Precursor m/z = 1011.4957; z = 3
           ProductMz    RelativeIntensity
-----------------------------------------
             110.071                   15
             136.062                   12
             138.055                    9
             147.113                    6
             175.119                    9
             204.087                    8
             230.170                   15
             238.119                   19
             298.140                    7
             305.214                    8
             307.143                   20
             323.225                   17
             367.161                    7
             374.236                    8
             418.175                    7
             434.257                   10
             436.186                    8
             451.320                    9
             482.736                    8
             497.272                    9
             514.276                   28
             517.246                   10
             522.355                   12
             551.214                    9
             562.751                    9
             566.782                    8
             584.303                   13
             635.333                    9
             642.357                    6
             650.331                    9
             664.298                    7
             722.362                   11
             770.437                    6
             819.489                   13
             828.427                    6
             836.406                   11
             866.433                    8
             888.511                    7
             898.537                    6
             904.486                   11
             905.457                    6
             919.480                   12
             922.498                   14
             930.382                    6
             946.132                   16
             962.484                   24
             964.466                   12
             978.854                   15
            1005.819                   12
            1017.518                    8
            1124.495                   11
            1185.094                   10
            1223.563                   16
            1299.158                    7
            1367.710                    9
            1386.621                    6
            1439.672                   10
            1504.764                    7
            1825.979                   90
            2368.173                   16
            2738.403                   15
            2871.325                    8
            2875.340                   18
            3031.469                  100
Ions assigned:
451.320,y1
1367.710,y9
1504.764,y10
905.457,y13 2+
434.257,b1
635.333,b3
722.362,b4
836.406,b5
964.466,b6
1124.495,b7
1223.563,b8
1386.621,b9
1005.819,prec-NH3 3+
110.071,imm(H)
305.214,cleaved tag
Match: [+304.2071]-ESNSNQC[+57.0215]VYAAHNSVVIDEC[+57.0215]K[+304.2071]
Match probability: 0.99
PTMs: a TMTpro tag on the N-terminus, carbamidomethylation on C7, carbamidomethylation on C20 and a TMTpro tag on K21; Elemental formula: C114[13C]14H204N32[15N]4O44S2; Calculated monoisotopic mass: 3031.4625 Da; Error: +0.9 ppm; Intensity explained: 18%; Bond coverage: 11 of 20; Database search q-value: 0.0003; Order taken from the database: S2-N3, N13-C20

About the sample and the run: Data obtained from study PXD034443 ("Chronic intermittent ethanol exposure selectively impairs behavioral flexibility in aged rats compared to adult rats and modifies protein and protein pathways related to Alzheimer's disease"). The sample derives from Rattus norvegicus. Experimental condition: material: hippocampus; time: young adult (8 weeks old at start); extract: phosphopeptide enrichment; tmt mix: ethanol gavage and water gavage rats; fraction: 3. Protease for the digest: trypsin. MS used: Q Exactive HF.